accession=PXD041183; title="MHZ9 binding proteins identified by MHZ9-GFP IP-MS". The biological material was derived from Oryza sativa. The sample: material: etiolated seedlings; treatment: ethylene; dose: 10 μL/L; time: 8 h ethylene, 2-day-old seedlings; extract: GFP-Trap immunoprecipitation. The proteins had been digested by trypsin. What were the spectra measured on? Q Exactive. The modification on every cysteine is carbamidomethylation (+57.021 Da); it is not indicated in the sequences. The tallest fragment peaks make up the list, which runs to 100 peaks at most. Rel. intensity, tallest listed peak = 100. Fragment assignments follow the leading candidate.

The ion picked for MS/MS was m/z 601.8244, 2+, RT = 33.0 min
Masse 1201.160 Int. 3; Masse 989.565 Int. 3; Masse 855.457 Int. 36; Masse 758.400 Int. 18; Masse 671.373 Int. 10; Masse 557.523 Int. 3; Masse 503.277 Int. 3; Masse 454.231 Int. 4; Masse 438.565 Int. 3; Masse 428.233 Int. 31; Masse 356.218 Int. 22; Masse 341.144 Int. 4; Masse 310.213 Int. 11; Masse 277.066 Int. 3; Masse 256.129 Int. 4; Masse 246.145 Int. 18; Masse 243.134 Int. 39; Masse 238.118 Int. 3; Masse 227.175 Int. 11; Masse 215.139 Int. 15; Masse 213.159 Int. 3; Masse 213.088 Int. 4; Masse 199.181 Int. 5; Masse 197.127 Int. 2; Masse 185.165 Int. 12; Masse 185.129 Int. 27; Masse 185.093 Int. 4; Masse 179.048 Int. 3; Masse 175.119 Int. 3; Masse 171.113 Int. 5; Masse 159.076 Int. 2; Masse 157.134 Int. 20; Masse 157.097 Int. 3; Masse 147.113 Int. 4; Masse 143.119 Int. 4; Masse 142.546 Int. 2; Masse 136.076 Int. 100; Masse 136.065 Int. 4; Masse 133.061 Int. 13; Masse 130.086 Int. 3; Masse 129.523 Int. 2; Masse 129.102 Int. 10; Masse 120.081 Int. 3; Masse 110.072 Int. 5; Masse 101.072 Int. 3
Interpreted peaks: y1 +K 147.113; y6 671.373; y7 +S 758.400; y8 +P 855.457; y8 2+ 428.233; b2 +IA 185.129; y1-H2O 129.102; y1-NH3 130.086; a2 157.134; internal PS-CO 157.097; internal SA 159.076; internal PS 185.093; internal PD 213.088; internal PSA-H2O 238.118; internal PSA 256.129; internal PDQ 341.144; internal PDQL 454.231; Q immonium 101.072; Y immonium 136.076
Hits:
1. IAYPSAPDQLK (firm)
Modifications: none
Formula: C55H87N13O17
Theoretical neutral mass: 1201.6343 Da
Precursor mass error: -0.0 ppm
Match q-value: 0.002
Source protein: Os09g0249700 protein (Os09g0249700, A3BWG1)
Organism: Oryza sativa
Precursor neutral mass: 1201.634 Da
Termini: one end was not made by the enzyme